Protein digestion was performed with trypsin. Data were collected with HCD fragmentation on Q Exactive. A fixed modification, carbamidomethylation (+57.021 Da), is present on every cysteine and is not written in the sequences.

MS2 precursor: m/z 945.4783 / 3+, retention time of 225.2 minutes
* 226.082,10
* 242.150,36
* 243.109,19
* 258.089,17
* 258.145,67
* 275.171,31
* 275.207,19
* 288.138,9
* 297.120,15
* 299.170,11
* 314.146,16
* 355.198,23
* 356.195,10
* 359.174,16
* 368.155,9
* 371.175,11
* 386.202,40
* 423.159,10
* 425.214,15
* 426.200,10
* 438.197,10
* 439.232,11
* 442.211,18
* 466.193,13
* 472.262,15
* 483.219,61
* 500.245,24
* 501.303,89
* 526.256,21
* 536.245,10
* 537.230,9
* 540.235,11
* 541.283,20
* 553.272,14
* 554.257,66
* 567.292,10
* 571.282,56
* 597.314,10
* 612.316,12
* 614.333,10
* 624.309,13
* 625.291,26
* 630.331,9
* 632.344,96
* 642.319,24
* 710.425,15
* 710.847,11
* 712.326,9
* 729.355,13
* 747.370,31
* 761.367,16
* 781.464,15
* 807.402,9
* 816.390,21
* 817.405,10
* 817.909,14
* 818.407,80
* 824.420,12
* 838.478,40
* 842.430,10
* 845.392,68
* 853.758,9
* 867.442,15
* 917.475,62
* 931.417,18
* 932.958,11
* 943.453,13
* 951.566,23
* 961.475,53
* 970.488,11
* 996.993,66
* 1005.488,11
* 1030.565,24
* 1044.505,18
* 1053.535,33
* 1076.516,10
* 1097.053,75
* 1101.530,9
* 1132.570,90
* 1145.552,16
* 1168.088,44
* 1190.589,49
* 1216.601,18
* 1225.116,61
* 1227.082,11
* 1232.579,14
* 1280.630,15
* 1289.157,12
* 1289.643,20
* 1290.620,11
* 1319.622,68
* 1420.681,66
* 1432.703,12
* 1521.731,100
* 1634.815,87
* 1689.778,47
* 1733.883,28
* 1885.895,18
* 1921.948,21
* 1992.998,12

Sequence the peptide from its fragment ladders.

Precursor m/z 945.4783 at 3+ works out to 2833.413 Da neutral mass.

y ladder, read from the C-terminal end, beginning with water plus a proton (19.018):
y2 275.207: +256.189 = tentatively K + K
y4 501.303: +226.096 = possibly E + P (order not shown)
y5 632.344: +131.041 = M
y6 747.370: +115.026 = D
y7 818.407: +71.037 = A
y8 917.475: +99.068 = V
y9 1030.565: +113.090 = L/I
y10 1190.589: +160.024 = C(+57.02)
y11 1319.622: +129.033 = E
y12 1420.681: +101.059 = T
y13 1521.731: +101.050 = T
y14 1634.815: +113.084 = L/I
y15 1733.883: +99.068 = V
y17 1921.948: +188.065 = possibly G + M, or S + T (order not shown)
y18 1992.998: +71.050 = A
Difference between MH+ and the last y ion: 841.42 = a gap, not read here

Start at 1.007 (a proton) and follow the b series from the N-terminus:
b(n) 258.145: +257.138 = possibly E + K, or R + T (order not shown)
b(n) 386.202: +128.057 = Q
b(n) 500.245: +114.043 = N
b(n) 571.282: +71.037 = A
b(n) 642.319: +71.037 = A
b(n) 729.355: +87.036 = S
b(n) 842.430: +113.075 = L/I
b(n) 970.488: +128.058 = possibly Q, or A + G (order not shown)
b(n) 1101.530: +131.042 = M

Between the cleavages of b 970.488 and y 1921.948, by the precursor mass: 57.01 = G

Result: <gap 257.138>QNAASLAGMVLTTECLVADM<gap 226.096><gap 256.189>, incomplete where a mass is shown. Each L may be isoleucine.

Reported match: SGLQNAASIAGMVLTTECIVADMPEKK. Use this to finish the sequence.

The gap of 257.138 is SGL, calculated 257.138.
The gap of 226.096 is PE, calculated 226.095.
The gap of 256.189 is KK, calculated 256.190.
Its calculated mass is 2833.402 Da, and the precursor gives 2833.413.

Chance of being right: 99%
Peak annotations: 275.207 (y2 +KK), 501.303 (y4 +PE), 632.344 (y5 +M), 747.370 (y6 +D), 818.407 (y7 +A), 917.475 (y8 +V), 1030.565 (y9 +I), 1190.589 (y10 +C), 1319.622 (y11 +E), 1420.681 (y12 +T), 710.847 (y12++), 1521.731 (y13 +T), 761.367 (y13++), 1634.815 (y14 +L), 817.909 (y14++), 1733.883 (y15 +V), 867.442 (y15++), 932.958 (y16++ +M), 1921.948 (y17 +G), 961.475 (y17++), 1992.998 (y18 +A), 996.993 (y18++), 1053.535 (y19++ +I), 1097.053 (y20++ +S), 1132.570 (y21++ +A), 1168.088 (y22++ +A), 1225.116 (y23++ +N), 258.145 (b3 +SGL), 386.202 (b4 +Q), 500.245 (b5 +N), 571.282 (b6 +A), 642.319 (b7 +A), 729.355 (b8 +S), 842.430 (b9 +I), 970.488 (b11 +AG), 1101.530 (b12 +M), 242.150 (y4-H2O++), 614.333 (y5-H2O), 1216.601 (y23-NH3++), 1280.630 (y24-NH3++), 483.219 (b5-NH3), 553.272 (b6-H2O), 554.257 (b6-NH3), 624.309 (b7-H2O), 625.291 (b7-NH3), 712.326 (b8-NH3), 824.420 (b9-H2O), 243.109 (int(QN)), 288.138 (int(GMV)), 299.170 (int(GLQ)), 314.146 (int(QNA)), 355.198 (int(PEK)), 356.195 (int(LQN)), 359.174 (int(AGMV))